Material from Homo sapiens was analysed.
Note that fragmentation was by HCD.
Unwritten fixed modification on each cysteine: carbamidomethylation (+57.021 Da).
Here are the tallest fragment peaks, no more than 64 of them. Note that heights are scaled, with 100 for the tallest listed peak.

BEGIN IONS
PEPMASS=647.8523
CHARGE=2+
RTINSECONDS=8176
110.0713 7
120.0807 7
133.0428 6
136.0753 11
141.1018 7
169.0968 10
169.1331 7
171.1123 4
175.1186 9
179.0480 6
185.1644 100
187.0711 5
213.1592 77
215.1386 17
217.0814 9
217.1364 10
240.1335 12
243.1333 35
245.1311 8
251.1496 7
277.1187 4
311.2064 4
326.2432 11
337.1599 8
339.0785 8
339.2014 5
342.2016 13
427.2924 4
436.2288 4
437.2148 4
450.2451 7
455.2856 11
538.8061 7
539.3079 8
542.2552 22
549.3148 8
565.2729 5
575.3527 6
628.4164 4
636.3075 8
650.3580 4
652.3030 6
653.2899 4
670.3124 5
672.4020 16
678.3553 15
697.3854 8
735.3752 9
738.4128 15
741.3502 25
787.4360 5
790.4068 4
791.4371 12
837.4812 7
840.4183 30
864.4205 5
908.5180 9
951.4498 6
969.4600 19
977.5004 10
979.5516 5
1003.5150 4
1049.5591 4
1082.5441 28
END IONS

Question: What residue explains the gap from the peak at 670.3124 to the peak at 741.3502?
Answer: Difference 71.0378, in line with alanine (A) (residue mass 71.0371).

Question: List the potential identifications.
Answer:
* LVLEVAQHLGES | very strong, 99%

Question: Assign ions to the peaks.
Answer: 110.0713 is imm. H | 171.1123 is int VA | 185.1644 is a2 | 187.0711 is int GE | 213.1592 is b2 | 215.1386 is int LE-CO | 217.0814 is y2-H2O | 243.1333 is int LE | 251.1496 is int HL | 326.2432 is b3 | 337.1599 is int AQH | 342.2016 is int VLE | 427.2924 is a4 | 436.2288 is int VAQH | 437.2148 is int HLGE | 450.2451 is int AQHL | 455.2856 is b4 | 542.2552 is y5 | 652.3030 is y6-H2O | 653.2899 is y6-NH3 | 670.3124 is y6 | 741.3502 is y7 | 840.4183 is y8 | 951.4498 is y9-H2O | 969.4600 is y9 | 1082.5441 is y10

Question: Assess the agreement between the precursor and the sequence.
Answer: Compared with the calculated m/z (647.8537), the error amounts to -2.2 ppm.

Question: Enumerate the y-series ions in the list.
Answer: y5, y6, y7, y8, y9 and y10.

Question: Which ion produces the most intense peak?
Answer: At m/z 185.1644: a2, corresponding to the first 2 residues (LV), charge 1+, minus CO.